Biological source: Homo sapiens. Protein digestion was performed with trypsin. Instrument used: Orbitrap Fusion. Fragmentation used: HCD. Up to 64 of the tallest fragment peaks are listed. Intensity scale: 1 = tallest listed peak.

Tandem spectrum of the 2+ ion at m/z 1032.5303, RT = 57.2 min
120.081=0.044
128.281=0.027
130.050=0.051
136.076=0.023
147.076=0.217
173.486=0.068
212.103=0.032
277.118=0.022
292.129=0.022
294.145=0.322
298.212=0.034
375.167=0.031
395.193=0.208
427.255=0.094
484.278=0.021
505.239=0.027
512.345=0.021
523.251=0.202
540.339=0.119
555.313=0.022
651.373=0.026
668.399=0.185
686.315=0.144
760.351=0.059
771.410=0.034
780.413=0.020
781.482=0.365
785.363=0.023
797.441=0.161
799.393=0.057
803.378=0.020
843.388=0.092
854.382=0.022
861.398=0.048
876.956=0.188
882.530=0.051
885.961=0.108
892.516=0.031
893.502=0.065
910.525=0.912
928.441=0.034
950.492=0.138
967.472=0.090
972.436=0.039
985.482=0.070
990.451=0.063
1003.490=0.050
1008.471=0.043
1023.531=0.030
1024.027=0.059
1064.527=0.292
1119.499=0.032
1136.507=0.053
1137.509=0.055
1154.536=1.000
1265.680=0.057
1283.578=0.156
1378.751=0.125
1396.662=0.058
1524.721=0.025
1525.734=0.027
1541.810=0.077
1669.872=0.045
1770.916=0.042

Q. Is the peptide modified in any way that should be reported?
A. No, none to report.

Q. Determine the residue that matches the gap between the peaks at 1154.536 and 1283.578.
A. The step is 129.042; glutamate (E) has residue mass 129.043 and matches it.

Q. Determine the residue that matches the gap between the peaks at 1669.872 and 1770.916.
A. Observed 101.044, residue mass 101.048, matched to threonine (T).

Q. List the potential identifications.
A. ALLELQLEPEELYQTFQ
Reliability: 99%
Next best: nothing close

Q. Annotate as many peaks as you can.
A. F immonium at 120.081, y1-NH3 at 130.050, Y immonium at 136.076, y1 at 147.076, y2-NH3 at 277.118, internal-YQ at 292.129, y2 at 294.145, b3 at 298.212, y3 at 395.193, b4 at 427.255, internal-LELQ at 484.278, y4-H2O at 505.239, a5 at 512.345, y4 at 523.251, b5 at 540.339, b6-NH3 at 651.373, b6 at 668.399, y5 at 686.315, internal-PEELYQ at 760.351, b7 at 781.482, y6 at 799.393, a8 at 882.530, b8-H2O at 892.516, b8-NH3 at 893.502, b8 at 910.525, y7 at 928.441, precursor-H2O 2+ at 1023.531, precursor-H2O 2+ 13C at 1024.027, y9-NH3 at 1137.509, y9 at 1154.536, y10 at 1283.578, b12 at 1378.751, y11 at 1396.662, y12 at 1524.721, y12 13C at 1525.734, b13 at 1541.810, b14 at 1669.872, b15 at 1770.916

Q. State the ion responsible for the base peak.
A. It is y9 at m/z 1154.536: the last 9 residues (PEELYQTFQ), charge 1+.

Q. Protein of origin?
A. Elongation factor 2 (EEF2, P13639), residues 163 to 179.

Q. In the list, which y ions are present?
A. y1, y2, y3, y4, y5, y6, y7, y9, y10, y11 and y12.